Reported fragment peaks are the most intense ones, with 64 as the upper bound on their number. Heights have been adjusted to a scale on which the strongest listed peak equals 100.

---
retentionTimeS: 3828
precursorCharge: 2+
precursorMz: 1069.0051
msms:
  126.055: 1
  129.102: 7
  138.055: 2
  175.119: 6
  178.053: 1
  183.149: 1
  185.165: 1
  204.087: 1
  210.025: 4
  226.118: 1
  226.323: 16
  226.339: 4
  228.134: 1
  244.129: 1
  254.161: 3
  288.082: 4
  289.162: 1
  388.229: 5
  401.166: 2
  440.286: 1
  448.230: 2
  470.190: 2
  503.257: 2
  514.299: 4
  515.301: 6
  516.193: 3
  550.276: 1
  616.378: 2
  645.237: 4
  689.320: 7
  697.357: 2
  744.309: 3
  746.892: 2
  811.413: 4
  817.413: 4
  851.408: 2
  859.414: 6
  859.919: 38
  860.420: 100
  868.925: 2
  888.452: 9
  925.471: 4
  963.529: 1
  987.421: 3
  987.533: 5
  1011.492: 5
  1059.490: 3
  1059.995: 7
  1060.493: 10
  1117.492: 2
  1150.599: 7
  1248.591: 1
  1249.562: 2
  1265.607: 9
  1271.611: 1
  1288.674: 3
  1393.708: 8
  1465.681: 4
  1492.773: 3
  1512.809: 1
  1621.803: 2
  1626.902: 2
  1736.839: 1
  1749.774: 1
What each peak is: 175.119 = y1 +R, 289.162 = y2 +N, 388.229 = y3 +V, 503.257 = y4 +D, 689.320 = y6 +GE, 817.413 = y7 +K, 888.452 = y8 +A, 987.533 = y9 +V, 1265.607 = y11 +DY, 1393.708 = y12 +K, 697.357 = y12++, 1492.773 = y13 +V, 746.892 = y13++, 1621.803 = y14 +E, 811.413 = y14++, 1736.839 = y15 +D, 868.925 = y15++, 925.471 = y16++ +L, 1011.492 = y18++ +GD, 288.082 = b3 +N[Deamidated]GD, 401.166 = b4 +L, 516.193 = b5 +D, 645.237 = b6 +E, 744.309 = b7 +V, 987.421 = b9 +KD, 1249.562 = b11 +YV, 1749.774 = b16, 1248.591 = y11-NH3, 859.919 = y15-H2O++, 860.420 = y15-NH3++, 1059.995 = parent-H2O++, 1060.493 = parent-NH3++, 244.129 = internal KD
Matches:
#1 N[Deamidated]GDLDEVKDYVAKGEDVNR (prob. 0.99)
PTMs: deamidation on N1 | Molecular formula: C89H141N25O36 | Mass error: -0.7 ppm | Bond coverage: 16 of 18 | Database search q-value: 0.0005 | Stretches of unproven order: G2-D3, G14-E15

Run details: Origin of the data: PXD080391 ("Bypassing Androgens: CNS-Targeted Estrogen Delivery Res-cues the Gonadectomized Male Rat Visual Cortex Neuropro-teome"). The sample was sourced from Rattus norvegicus. Recorded for this sample: strain: Brown Norway; material: visual cortex. The proteins were cleaved with trypsin. The spectra were recorded on Orbitrap Exploris 480.